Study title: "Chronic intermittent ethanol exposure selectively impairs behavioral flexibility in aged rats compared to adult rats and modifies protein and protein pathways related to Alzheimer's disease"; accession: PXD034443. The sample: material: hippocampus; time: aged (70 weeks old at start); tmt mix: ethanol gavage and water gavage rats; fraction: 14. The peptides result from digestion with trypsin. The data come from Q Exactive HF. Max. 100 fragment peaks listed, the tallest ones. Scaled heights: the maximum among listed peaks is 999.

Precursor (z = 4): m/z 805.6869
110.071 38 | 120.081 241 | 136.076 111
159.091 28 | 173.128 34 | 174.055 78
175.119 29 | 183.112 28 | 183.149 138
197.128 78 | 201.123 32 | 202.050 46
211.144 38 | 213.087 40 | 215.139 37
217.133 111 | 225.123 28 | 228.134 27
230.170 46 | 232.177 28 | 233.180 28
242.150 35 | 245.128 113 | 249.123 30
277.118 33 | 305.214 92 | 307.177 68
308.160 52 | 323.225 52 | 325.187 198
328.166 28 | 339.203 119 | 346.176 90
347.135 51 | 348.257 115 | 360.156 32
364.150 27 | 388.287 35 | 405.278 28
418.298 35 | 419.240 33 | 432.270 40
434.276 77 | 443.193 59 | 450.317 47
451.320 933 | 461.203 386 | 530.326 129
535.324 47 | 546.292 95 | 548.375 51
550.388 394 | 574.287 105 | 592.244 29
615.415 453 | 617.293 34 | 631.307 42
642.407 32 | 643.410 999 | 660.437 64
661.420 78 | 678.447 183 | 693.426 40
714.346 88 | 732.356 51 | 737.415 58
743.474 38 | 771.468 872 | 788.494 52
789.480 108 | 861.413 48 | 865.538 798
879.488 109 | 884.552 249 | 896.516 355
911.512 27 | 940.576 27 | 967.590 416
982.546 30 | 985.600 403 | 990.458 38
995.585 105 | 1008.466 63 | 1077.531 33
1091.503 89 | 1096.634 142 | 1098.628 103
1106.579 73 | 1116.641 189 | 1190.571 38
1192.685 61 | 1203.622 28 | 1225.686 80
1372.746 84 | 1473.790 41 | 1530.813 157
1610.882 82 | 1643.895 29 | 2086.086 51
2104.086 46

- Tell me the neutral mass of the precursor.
  Evaluating 4 × (m/z − 1.00728) gives 3218.718 Da.

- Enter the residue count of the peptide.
  22 residues in total.

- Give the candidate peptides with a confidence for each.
  [TMTpro]-QPIQITMPFTDIGTFETVW[Dioxidation]QVK[TMTpro] (fairly confident, 90%)

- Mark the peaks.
  643.410 [b3] | 451.320 [y1] | 771.468 [b4] | 615.415 [a3] | 967.590 [b6-H2O] | 985.600 [b6] | 550.388 [y2] | 461.203 [int(PFTD)] | 896.516 [y4] | 884.552 [b5] | 120.081 [Imm-F] | 1116.641 [b7] | 678.447 [y3] | 1530.813 [y10] | 1096.634 [y6] | 183.149 [int(PI-CO)] | 530.326 [b2] | 339.203 [int(PIQ)] | 245.128 [int(PF)] | 217.133 [int(PF-CO)] | 879.488 [y4-NH3] | 574.287 [int(PFTDI)] | 995.585 [y5] | 1098.628 [b7-H2O] | 305.214 [whole tag] | 346.176 [int(PFT)] | 1372.746 [y8] | 197.128 [int(IT-H2O)] | 661.420 [y3-NH3] | 660.437 [y3-H2O] | 347.135 [int(W[Dioxidation]Q)] | 2086.086 [y15-H2O] | 2104.086 [y15] | 631.307 [int(PFTDIG)] | 1473.790 [y9] | 211.144 [int(PI)] | 743.474 [a4] | 215.139 [int(IT)] | 242.150 [int(IQ)] | 173.128 [int(TV-CO)] | 277.118 [int(FE)] | 201.123 [int(TV)] | 249.123 [int(FT)] | 1643.895 [y11] | 183.112 [int(TV-H2O)] | 328.166 [int(PFT-H2O)] | 159.091 [Imm-W] | 405.278 [a1] | 228.134 [int(QV)] | 364.150 [int(FTD)]